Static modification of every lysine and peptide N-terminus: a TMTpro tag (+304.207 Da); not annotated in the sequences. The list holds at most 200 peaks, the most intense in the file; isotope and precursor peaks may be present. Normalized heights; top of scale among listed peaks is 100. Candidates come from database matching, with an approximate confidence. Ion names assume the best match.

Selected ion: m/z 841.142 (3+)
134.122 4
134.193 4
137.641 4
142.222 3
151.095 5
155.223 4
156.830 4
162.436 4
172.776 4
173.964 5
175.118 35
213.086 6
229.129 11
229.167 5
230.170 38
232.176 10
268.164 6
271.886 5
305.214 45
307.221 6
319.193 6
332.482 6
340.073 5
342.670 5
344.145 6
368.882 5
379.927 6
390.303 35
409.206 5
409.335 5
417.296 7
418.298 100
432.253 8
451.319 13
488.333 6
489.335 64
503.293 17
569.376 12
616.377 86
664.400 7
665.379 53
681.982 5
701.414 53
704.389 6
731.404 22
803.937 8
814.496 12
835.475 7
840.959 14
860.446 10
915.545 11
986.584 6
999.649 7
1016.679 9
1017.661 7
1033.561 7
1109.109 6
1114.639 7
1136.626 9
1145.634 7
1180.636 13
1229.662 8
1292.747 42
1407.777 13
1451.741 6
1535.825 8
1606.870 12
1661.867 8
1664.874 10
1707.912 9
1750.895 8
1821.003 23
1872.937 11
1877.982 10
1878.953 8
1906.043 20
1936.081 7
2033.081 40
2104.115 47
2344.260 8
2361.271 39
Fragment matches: 418.298 [b1], 616.377 [y6], 489.335 [b2], 701.414 [b4], 2104.115 [y17], 305.214 [intact tag], 1292.747 [y9], 2033.081 [y16], 175.118 [y1], 390.303 [a1], 1821.003 [y14], 731.404 [y7], 1906.043 [b12], 503.293 [y5], 1407.777 [y10], 1606.870 [y12], 814.496 [b5], 229.129 [y2-NH3], 915.545 [b6], 860.446 [y8], 1707.912 [y13], 432.253 [y4], 1229.662 [b9], 803.937 [y12^2], 1535.825 [y11], 1114.639 [b8], 213.086 [internal PD], 986.584 [b7], 704.389 [y10^2]
Peptide candidates:
1. IAPDLTAQDKEDIASVAR (0.99)
Theoretical neutral mass: 2520.4045 Da; Matched intensity: 62%; Backbone bonds with an ion: 14 of 17; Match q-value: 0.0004; Source protein: Dihydroorotate dehydrogenase (quinone), mitochondrial (Dhodh, O35435); Organism: Mus musculus

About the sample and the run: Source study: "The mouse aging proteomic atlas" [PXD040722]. The sample is from Mus musculus. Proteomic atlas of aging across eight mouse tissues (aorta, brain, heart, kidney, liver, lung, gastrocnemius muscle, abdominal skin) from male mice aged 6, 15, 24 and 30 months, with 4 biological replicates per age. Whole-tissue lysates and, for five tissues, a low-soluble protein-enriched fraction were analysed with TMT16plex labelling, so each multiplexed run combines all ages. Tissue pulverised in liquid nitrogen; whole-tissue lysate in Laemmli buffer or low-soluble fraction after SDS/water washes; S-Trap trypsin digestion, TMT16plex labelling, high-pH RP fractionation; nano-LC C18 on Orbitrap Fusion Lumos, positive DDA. Recorded for this sample: strain: C57BL/6J; genotype: wild type; mixed in run: ages 6, 15, 24 and 30 months. The proteins underwent trypsin digestion. Data acquired on Orbitrap Fusion Lumos.